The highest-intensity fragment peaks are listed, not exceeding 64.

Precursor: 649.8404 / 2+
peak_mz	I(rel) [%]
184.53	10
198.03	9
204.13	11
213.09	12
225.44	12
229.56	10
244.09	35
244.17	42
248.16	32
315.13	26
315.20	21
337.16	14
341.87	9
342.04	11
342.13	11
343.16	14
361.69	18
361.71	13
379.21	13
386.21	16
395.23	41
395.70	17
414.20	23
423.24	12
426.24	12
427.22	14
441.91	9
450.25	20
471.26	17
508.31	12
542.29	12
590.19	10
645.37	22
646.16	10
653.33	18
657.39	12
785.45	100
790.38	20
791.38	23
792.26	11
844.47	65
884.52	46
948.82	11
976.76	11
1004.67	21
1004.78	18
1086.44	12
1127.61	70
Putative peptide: [-17.0265]-QTEIAQHIFTK 99%
Molecular formula: C59H91N15O18; Mass error: -0.3 ppm; Backbone bonds with an ion: 7 of 10; Protein match: Methionine--tRNA ligase, cytoplasmic (MES1, P00958); Location: 294-304; Protein's organism: Saccharomyces cerevisiae; Observed mass: 1297.666 Da
Explained peaks:
213.09 b2
248.16 y2
337.16 int AQH
342.13 b3
379.21 int QHI
395.23 y3
450.25 int IAQH
508.31 y4
645.37 y5
844.47 y7

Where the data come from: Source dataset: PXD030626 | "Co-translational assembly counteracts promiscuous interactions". organism=Saccharomyces cerevisiae. Sample conditions: material: affinity pull-down eluate. The digesting enzyme was trypsin. Instrument: Orbitrap Fusion Lumos. Note that fragments of known charge are reported as if singly charged.